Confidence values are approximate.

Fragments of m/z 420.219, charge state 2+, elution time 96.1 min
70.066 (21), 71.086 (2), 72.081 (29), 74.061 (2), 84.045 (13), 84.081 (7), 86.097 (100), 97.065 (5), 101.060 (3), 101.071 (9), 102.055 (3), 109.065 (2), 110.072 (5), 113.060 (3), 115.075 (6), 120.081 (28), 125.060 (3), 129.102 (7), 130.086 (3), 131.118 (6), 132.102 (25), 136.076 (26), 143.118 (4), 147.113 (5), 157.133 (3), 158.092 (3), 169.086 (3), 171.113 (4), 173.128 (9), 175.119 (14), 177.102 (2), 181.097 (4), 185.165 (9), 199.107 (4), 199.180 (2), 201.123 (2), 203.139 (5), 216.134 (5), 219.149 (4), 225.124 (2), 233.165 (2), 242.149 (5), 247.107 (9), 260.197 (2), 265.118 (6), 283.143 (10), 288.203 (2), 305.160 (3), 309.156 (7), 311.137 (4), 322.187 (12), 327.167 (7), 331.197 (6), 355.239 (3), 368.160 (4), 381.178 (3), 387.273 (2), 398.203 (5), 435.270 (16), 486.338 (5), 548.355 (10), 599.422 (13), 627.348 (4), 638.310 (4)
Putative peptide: no peptide assigned
Measured neutral mass: 838.423 Da

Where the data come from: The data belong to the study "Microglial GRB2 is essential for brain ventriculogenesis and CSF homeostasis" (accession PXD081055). Species of origin: Mus musculus. Sample details: material: whole brain; genotype: wild type (Grb2 fl/fl control). Enzymatic digestion was performed using trypsin. Recorded with HCD fragmentation (instrument: Q Exactive Plus).